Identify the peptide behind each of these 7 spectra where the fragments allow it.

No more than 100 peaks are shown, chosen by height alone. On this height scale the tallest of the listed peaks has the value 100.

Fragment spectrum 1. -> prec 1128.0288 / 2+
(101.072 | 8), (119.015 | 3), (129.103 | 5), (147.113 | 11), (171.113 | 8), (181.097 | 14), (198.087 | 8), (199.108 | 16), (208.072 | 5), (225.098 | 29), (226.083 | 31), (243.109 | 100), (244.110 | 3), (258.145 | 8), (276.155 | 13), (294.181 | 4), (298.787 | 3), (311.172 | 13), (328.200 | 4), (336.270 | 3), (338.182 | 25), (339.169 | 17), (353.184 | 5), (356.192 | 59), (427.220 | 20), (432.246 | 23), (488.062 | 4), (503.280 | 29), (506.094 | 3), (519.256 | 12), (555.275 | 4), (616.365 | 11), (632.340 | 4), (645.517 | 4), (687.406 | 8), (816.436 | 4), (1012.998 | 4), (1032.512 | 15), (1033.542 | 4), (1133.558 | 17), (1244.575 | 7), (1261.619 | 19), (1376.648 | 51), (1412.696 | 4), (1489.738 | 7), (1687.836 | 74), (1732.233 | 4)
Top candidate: unknown
Precursor neutral mass: 2254.043 Da

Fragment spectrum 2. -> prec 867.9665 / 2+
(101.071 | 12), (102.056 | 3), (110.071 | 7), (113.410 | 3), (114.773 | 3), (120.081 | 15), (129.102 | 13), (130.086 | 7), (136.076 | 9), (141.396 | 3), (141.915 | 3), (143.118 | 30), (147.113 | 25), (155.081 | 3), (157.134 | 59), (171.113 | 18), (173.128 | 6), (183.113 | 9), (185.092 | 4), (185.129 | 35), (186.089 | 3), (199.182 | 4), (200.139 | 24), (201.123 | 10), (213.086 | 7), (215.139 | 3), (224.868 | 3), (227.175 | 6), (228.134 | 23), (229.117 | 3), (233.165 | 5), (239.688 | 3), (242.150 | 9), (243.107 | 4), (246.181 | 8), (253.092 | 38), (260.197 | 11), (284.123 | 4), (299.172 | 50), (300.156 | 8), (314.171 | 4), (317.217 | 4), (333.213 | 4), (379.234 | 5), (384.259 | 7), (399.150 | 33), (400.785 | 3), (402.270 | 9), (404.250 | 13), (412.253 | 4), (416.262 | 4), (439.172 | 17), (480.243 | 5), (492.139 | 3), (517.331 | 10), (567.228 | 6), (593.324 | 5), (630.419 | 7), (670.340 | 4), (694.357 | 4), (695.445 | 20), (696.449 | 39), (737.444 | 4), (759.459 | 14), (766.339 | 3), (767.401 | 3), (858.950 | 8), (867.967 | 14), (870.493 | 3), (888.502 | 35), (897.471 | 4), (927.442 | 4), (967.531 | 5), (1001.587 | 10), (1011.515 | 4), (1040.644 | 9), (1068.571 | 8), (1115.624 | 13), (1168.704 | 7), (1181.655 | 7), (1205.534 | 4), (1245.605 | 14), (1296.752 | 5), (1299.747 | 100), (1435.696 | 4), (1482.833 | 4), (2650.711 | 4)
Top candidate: DHWQQAVNQLIAAIK
Confidence: 95%
Theoretical neutral mass: 1733.9213 Da | Error: -1.6 ppm | Bonds covered: 7 of 14 | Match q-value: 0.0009 | Source protein: Broad specificity amino-acid racemase RacX (racX, P32960) | Organism: Bacillus subtilis | Precursor neutral mass: 1733.918 Da | Order taken from the database: D1-H2, A6-I11
What each peak is: 101.071: immonium Q, 110.071: immonium H, 129.102: y1-H2O, 130.086: y1-NH3, 147.113: y1, 253.092: b2, 260.197: y2, 384.259: y4-H2O, 402.270: y4, 439.172: b3, 567.228: b4, 858.950: parent-H2O++, 867.967: parent++, 1040.644: y10, 1168.704: y11, 1296.752: y12, 1482.833: y13

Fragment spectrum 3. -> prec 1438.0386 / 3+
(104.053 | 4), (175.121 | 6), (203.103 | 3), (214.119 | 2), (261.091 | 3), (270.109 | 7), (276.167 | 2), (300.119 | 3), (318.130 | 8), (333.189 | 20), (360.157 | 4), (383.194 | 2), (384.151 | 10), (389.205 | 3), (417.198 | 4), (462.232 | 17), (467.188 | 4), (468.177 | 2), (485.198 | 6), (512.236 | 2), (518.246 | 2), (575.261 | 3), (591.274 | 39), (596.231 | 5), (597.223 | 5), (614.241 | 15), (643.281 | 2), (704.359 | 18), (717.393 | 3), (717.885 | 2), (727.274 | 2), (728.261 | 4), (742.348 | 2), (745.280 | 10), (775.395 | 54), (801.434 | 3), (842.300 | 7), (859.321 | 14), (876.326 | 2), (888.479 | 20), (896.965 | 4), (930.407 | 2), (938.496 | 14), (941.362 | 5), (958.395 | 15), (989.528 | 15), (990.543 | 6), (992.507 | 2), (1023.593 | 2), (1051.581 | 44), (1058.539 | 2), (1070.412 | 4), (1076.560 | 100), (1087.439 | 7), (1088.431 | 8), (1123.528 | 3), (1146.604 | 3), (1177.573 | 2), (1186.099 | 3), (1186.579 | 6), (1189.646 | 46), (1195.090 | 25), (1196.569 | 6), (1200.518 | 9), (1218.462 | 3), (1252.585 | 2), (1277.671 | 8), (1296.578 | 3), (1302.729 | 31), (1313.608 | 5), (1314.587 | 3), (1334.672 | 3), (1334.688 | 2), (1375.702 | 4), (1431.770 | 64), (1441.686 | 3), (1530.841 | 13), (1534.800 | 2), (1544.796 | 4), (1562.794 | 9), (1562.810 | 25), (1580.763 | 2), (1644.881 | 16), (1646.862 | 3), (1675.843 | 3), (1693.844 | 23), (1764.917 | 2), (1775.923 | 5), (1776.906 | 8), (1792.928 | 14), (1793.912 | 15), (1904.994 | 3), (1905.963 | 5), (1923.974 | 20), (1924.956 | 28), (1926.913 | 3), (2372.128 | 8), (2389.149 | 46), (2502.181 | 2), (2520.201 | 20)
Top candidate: TTDVTGIIHLPEGVEMVMPGDNTEMNVELISTIAIEEGTR
Confidence: 99%
Theoretical neutral mass: 4311.0960 Da | Error: -0.5 ppm | Bonds covered: 30 of 39 | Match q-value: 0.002 | Source protein: Elongation factor Tu (tuf, P33166) | Organism: Bacillus subtilis | Precursor neutral mass: 4311.094 Da | Order taken from the database: G6-I8, P11-E12, P19-E24
What each peak is: 104.053: immonium M, 175.121: y1, 203.103: b2, 214.119: int. NV, 261.091: int. EM, 270.109: int. PGD, 276.167: y2, 300.119: b3-H2O, 318.130: b3, 333.189: y3, 360.157: int. VEM, 383.194: int. PEGV, 384.151: int. PGDN, 389.205: a4, 417.198: b4, 462.232: y4, 485.198: int. PGDNT, 512.236: int. PEGVE, 518.246: b5, 591.274: y5, 614.241: int. PGDNTE, 643.281: int. PEGVEM, 704.359: y6, 717.393: b14++, 775.395: y7, 801.434: b8, 888.479: y8, 896.965: b17++, 938.496: b9, 989.528: y9, 1051.581: b10, 1076.560: y10, 1186.579: y22-NH3++, 1189.646: y11, 1195.090: y22++, 1277.671: b12, 1302.729: y12, 1334.688: b13, 1431.770: y13, 1530.841: y14, 1544.796: b15-H2O, 1562.810: b15, 1644.881: y15, 1675.843: b16-H2O, 1693.844: b16, 1764.917: a17, 1775.923: y16, 1792.928: b17, 1905.963: b18-H2O, 1923.974: b18, 2372.128: y22-NH3, 2389.149: y22, 2502.181: y23-H2O, 2520.201: y23

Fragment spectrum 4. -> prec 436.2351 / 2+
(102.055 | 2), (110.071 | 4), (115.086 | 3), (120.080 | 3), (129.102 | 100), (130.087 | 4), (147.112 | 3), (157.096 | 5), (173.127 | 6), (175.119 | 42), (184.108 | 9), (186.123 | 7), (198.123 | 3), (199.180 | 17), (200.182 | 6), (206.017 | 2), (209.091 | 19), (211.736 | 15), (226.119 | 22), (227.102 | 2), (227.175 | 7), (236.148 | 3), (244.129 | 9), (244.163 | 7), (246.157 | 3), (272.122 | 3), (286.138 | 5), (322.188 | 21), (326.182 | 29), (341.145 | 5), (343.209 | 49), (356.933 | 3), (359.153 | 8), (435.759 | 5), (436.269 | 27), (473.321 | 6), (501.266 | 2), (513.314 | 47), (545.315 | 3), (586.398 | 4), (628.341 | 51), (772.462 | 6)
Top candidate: unassigned
Precursor neutral mass: 870.456 Da

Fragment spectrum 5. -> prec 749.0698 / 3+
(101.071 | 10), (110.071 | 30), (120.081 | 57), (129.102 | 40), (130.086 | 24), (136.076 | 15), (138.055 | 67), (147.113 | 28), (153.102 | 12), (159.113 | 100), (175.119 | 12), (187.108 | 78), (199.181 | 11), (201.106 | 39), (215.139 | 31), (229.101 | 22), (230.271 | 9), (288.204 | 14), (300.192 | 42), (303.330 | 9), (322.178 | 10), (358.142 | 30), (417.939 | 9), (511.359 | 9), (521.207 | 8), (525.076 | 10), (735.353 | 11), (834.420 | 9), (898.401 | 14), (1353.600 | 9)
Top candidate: unassigned
Precursor neutral mass: 2244.188 Da

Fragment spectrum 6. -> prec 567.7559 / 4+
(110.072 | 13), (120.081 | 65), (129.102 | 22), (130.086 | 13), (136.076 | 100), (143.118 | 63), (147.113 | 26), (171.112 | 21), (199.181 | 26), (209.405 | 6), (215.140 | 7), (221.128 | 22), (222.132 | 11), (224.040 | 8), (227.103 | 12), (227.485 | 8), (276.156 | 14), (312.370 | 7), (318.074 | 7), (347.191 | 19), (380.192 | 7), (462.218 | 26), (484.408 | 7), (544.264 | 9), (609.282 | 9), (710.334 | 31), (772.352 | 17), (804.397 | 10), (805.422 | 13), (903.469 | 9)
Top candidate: no reliable match
Precursor neutral mass: 2266.994 Da

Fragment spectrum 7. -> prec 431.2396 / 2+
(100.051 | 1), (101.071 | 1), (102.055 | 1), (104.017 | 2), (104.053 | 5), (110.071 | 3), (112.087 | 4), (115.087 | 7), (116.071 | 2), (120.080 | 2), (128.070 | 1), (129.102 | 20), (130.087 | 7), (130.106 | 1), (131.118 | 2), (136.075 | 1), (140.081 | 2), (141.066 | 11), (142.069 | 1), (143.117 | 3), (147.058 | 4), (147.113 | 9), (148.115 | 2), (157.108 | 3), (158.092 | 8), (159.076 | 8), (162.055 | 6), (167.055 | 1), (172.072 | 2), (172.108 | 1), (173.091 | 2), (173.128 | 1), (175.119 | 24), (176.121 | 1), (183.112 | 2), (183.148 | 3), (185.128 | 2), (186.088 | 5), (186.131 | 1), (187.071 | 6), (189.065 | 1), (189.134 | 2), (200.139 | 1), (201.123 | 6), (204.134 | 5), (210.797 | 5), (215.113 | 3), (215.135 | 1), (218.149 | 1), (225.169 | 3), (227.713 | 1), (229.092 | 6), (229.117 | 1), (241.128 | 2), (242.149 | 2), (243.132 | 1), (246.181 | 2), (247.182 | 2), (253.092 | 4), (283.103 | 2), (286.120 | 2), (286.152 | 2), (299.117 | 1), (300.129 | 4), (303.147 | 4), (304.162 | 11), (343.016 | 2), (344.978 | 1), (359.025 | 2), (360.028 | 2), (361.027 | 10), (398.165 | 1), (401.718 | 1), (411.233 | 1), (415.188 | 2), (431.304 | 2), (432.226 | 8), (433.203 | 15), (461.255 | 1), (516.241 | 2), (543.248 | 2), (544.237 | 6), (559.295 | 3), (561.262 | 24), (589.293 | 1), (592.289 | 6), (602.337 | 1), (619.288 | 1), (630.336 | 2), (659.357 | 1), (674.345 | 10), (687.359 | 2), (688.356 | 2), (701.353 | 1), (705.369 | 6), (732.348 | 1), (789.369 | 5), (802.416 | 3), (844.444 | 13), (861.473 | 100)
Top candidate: RIASMAGR
Confidence: 85%
Theoretical neutral mass: 860.4651 Da | Error: -0.5 ppm | Bonds covered: 5 of 7 | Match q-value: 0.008 | Source protein: Holo-[acyl-carrier-protein] synthase (acpS, P96618) | Organism: Bacillus subtilis | Precursor neutral mass: 860.465 Da | Order taken from the database: A3-M5
What each peak is: 104.053: immonium M, 112.087: immonium R-NH3, 157.108: y1-H2O, 158.092: y1-NH3, 175.119: y1, 176.121: y1 iso1, 215.113: y2-NH3, 286.152: y3-NH3, 411.233: b4-NH3, 559.295: b5, 592.289: y6, 630.336: b6, 687.359: b7, 705.369: y7, 861.473: parent

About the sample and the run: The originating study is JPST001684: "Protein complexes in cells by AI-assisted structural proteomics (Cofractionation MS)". Species of origin: Bacillus subtilis subsp. subtilis str. 168. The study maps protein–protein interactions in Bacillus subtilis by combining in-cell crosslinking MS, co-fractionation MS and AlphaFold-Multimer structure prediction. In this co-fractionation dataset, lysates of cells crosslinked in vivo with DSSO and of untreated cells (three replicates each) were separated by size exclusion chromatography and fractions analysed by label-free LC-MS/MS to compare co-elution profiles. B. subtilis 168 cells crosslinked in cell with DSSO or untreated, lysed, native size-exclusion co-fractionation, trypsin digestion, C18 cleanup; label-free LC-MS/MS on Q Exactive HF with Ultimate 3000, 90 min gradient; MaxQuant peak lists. Protein cleavage by trypsin.